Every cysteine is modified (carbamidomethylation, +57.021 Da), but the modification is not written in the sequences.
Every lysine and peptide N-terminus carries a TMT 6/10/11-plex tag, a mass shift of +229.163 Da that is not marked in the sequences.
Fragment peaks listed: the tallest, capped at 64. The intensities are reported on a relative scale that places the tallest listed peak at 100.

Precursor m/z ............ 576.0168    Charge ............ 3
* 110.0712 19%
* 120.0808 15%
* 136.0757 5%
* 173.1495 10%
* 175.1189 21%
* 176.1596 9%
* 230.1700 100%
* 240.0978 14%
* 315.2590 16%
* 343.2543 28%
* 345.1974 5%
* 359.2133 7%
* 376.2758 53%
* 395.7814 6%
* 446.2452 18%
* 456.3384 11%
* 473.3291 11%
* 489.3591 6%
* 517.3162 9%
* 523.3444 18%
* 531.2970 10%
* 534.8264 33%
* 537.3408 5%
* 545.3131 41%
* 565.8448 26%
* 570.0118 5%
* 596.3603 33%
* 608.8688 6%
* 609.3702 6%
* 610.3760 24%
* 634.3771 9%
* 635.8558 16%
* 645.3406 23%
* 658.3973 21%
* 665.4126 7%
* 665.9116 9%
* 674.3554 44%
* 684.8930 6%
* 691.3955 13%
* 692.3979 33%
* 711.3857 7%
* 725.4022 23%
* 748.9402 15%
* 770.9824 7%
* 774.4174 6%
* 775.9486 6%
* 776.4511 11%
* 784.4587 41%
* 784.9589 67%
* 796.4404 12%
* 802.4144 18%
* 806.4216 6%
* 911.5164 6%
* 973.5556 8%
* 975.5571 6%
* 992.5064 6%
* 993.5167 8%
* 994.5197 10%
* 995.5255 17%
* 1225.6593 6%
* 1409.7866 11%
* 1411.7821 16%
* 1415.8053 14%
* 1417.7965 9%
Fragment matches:
* 136.08 = Imm-Y
* 230.17 = whole tag
* 315.26 = a1
* 343.25 = b1
* 376.28 = y1
* 456.34 = b2
* 534.83 = y5^2+
* 565.84 = b6^2+
* 570.01 = p-H2O^3+
* 596.36 = y3
* 635.86 = y7^2+
* 645.34 = int(DKDG)
* 658.40 = b4
* 692.40 = y8^2+
* 711.39 = y4
Best candidate: IISDKDGYK, high, 99%
Mods: only the fixed ones; Elemental formula: C70[13C]12H135N14[15N]3O22; Precursor mass error: +0.3 ppm; Bonds covered: 6 of 8; Order taken from the database: S3-D4, G7-Y8

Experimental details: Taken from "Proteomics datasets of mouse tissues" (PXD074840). Sample origin: Mus musculus. Proteins were proteolysed with trypsin. Tandem mass spectra were obtained on Orbitrap Exploris 240 by means of HCD fragmentation.